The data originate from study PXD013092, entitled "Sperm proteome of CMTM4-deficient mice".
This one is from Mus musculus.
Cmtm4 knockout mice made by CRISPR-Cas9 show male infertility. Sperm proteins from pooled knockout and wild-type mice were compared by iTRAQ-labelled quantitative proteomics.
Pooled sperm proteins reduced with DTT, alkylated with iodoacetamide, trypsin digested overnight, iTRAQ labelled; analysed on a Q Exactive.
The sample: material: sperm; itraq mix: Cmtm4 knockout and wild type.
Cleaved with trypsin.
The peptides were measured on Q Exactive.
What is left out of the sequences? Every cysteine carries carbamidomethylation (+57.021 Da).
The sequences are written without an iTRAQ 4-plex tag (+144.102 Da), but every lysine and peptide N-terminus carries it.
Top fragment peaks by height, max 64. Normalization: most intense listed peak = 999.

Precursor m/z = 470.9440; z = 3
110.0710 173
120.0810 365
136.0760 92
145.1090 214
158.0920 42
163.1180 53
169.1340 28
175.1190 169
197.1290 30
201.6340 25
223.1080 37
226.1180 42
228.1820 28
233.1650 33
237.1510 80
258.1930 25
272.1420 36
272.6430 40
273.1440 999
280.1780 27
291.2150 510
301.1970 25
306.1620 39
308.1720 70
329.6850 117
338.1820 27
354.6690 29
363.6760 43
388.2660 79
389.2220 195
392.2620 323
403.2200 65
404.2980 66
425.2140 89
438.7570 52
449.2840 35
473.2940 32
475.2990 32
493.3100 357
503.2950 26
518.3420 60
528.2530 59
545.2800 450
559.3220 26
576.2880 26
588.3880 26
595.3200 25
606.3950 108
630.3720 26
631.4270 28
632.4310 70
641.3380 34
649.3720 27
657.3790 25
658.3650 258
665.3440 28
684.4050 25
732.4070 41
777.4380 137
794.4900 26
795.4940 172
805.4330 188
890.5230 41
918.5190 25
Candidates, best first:
1. REDLFITTK [weak]
2. REDIFLTTK [weak]
I/L variants: identical fragment masses.
Measured neutral mass: 1409.810 Da
Peak identities (best match): {"y1": 291.2150, "y2": 392.2620, "y3": 493.3100, "y4": 606.3950, "b3": 545.2800, "b3^2": 273.1440, "b4": 658.3650, "b4^2": 329.6850, "b5": 805.4330, "b5^2": 403.2200, "b6": 918.5190, "y3-H2O": 475.2990, "y4-H2O": 588.3880, "b3-NH3": 528.2530, "b4-NH3": 641.3380, "a4": 630.3720, "a5": 777.4380, "a6": 890.5230, "immonium F": 120.0810, "intact tag": 145.1090}